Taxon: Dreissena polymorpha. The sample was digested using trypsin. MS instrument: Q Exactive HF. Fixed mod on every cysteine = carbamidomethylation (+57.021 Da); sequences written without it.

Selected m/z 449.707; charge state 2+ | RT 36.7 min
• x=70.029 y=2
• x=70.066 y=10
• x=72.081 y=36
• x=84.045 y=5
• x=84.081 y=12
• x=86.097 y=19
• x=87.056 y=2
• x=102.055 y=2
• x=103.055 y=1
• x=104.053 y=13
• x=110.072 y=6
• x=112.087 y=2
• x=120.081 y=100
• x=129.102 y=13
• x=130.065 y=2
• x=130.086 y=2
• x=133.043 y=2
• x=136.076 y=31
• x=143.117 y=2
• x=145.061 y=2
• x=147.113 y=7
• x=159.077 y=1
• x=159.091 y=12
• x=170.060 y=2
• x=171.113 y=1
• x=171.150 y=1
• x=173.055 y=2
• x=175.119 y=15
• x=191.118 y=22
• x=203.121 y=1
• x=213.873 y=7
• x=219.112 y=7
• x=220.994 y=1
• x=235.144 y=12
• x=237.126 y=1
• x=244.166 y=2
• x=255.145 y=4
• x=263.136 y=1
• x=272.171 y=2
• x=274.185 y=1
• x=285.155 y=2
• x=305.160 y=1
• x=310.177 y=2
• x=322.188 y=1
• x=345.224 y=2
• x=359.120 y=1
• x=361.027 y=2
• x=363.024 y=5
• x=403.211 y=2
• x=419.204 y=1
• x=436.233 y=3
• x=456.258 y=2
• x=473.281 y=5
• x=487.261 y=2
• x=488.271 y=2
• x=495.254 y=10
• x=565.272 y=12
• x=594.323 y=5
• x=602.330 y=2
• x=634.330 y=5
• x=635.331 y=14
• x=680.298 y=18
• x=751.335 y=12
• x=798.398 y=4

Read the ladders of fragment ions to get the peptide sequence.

Neutral mass 897.399 Da (precursor m/z 449.707, 2+).

y series, C-terminal residue first, counted from water plus a proton (19.018):
y1 175.119: +156.101 = R
y2 322.188: +147.069 = F
y3 436.233: +114.045 = N
y4 565.272: +129.039 = E
y5 680.298: +115.026 = D
y6 751.335: +71.037 = A
Beyond the last y ion, up to the whole peptide (MH+): 147.07 = F

Spectrum assigned to FADENFR (calc. 897.398 Da).

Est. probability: 99%
Peak identities: 175.119 is y1+ +R | 322.188 is y2+ +F | 436.233 is y3+ +N | 565.272 is y4+ +E | 680.298 is y5+ +D | 751.335 is y6+ +A | 219.112 is b2+ +FA | 305.160 is y2-NH3+ | 419.204 is y3-NH3+ | 191.118 is a2+ | 359.120 is internal DEN | 84.045 is immonium E-H2O | 87.056 is immonium N | 102.055 is immonium E | 112.087 is immonium R-NH3 | 120.081 is immonium F